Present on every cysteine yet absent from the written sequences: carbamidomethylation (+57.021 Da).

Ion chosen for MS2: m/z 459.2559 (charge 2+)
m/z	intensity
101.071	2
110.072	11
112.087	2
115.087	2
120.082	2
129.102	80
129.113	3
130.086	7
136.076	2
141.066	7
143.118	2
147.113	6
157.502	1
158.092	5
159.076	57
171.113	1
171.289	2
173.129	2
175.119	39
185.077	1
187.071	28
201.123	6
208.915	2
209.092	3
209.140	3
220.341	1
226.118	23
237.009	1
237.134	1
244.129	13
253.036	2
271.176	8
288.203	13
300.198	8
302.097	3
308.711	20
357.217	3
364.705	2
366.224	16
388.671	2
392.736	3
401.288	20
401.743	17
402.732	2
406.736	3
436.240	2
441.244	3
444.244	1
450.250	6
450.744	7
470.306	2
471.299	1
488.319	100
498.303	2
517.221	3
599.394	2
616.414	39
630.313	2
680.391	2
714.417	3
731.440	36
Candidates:
1. DADKSIIR (prob. 99%)
Calculated monoisotopic mass: 916.4978 Da | Mass error: -0.6 ppm | Intensity explained: 72% | Backbone bonds with an ion: 7 of 7 | Protein: Isoleucine--tRNA ligase, cytoplasmic (IARS1, P41252) | Position in protein: 372-379 | Order taken from the database: none
Annotated peaks:
101.071	2	?
110.072	11	?
112.087	2	immonium R-NH3
115.087	2	?
120.082	2	?
129.102	80	?
129.113	3	immonium R
130.086	7	?
136.076	2	?
141.066	7	?
143.118	2	?
147.113	6	?
157.502	1	?
158.092	5	y1-NH3
159.076	57	a2
171.113	1	?
171.289	2	?
173.129	2	internal-SI-CO
175.119	39	y1
185.077	1	?
187.071	28	b2
201.123	6	internal-SI
208.915	2	?
209.092	3	?
209.140	3	?
220.341	1	?
226.118	23	?
237.009	1	?
237.134	1	?
244.129	13	internal-DK
253.036	2	?
271.176	8	y2-NH3
288.203	13	y2
300.198	8	y5-NH3++
302.097	3	b3
308.711	20	y5++
357.217	3	y6-H2O++
364.705	2	?
366.224	16	y6++
388.671	2	?
392.736	3	y7-H2O++
401.288	20	y3
401.743	17	y7++
402.732	2	?
406.736	3	?
436.240	2	?
441.244	3	?
444.244	1	internal-DKSI
450.250	6	p-H2O++
450.744	7	p-NH3++
470.306	2	y4-H2O
471.299	1	?
488.319	100	y4
498.303	2	?
517.221	3	b5
599.394	2	y5-NH3
616.414	39	y5
630.313	2	b6
680.391	2	?
714.417	3	y6-NH3
731.440	36	y6

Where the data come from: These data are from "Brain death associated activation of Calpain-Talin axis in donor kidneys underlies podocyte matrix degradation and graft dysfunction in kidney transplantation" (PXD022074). The sample comes from Homo sapiens. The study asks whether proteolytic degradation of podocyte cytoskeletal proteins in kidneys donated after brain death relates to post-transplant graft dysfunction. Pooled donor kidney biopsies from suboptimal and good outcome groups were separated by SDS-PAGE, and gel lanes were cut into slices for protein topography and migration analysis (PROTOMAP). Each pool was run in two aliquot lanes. Conditions of this sample: run type: fraction series; material: kidney cortex biopsy, pooled; fraction: gel slice 06. Protein cleavage by trypsin. The mass spectrometer used for acquisition was Q Exactive HF.